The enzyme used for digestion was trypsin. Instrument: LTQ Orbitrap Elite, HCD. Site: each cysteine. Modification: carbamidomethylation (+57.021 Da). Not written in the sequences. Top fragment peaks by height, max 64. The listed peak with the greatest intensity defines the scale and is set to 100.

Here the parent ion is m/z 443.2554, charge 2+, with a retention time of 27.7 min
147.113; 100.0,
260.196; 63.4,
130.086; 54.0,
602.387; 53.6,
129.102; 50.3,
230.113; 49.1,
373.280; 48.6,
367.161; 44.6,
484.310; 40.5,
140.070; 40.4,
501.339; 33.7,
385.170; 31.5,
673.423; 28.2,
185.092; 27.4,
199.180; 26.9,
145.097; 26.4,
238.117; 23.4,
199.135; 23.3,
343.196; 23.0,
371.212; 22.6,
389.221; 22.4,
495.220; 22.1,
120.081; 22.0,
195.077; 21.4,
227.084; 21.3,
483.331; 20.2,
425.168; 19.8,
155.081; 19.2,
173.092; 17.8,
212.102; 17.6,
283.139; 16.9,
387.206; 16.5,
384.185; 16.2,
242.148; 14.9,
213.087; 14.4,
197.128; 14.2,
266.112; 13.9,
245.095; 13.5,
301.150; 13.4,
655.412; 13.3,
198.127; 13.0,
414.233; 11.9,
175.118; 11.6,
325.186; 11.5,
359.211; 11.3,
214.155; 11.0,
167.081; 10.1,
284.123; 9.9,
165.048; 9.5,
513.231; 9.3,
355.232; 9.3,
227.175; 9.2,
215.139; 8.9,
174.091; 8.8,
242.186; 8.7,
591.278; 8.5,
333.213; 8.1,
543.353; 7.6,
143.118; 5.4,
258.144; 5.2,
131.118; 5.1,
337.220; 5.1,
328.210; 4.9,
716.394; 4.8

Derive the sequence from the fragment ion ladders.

The precursor ion at m/z 443.2554 carries charge 2+, so its neutral mass is 884.496 Da.

y ions read from the C-terminal end; the starting point is water plus a proton (19.018):
y1 147.113: +128.095 = K
y2 260.196: +113.083 = L/I
y3 373.280: +113.084 = L/I
y4 501.339: +128.059 = Q
y5 602.387: +101.048 = T
y6 673.423: +71.036 = A
Mass difference, last y ion to MH+: 212.08 = maybe D + P; order not shown

b series, read from the N-terminus, beginning at a proton (1.007):
b2 213.087: +212.080 = maybe D + P; order not shown
b3 284.123: +71.036 = A
b4 385.170: +101.047 = T
b5 513.231: +128.061 = Q
The last b ion falls 354.26 short of MH+ minus water, which corresponds to a gap (residues unknown)

Together the steps give [gap 212.080]ATQLLK, with each open stretch written as its mass. L = Leu or Ile.

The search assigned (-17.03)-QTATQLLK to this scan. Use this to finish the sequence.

Gap 212.080 -> (-17.03)-QT (212.080)
The whole peptide comes to 884.497 Da, against 884.496 measured.

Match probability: 0.99
Fragment annotation: y1-H2O = 129.10 | y1-NH3 = 130.09 | internal TA-CO = 145.10 | y1 = 147.11 | internal TA-H2O = 155.08 | internal TA = 173.09 | a2 = 185.09 | b2-H2O = 195.08 | internal LL-CO = 199.18 | internal TQ-H2O = 212.10 | b2 = 213.09 | internal QL-CO = 214.16 | internal LL = 227.18 | internal TQ = 230.11 | internal QL = 242.15 | y2-H2O = 242.19 | y2 = 260.20 | b3-H2O = 266.11 | internal ATQ-H2O = 283.14 | b3 = 284.12 | internal ATQ = 301.15 | internal TQL-H2O = 325.19 | y6-H2O²⁺ = 328.21 | internal TQL = 343.20 | internal QLL = 355.23 | b4-H2O = 367.16 | y3 = 373.28 | b4 = 385.17 | internal ATQL = 414.23 | y4-H2O = 483.33 | y4-NH3 = 484.31 | b5-H2O = 495.22 | y4 = 501.34 | b5 = 513.23 | y5 = 602.39 | y6-H2O = 655.41 | y6 = 673.42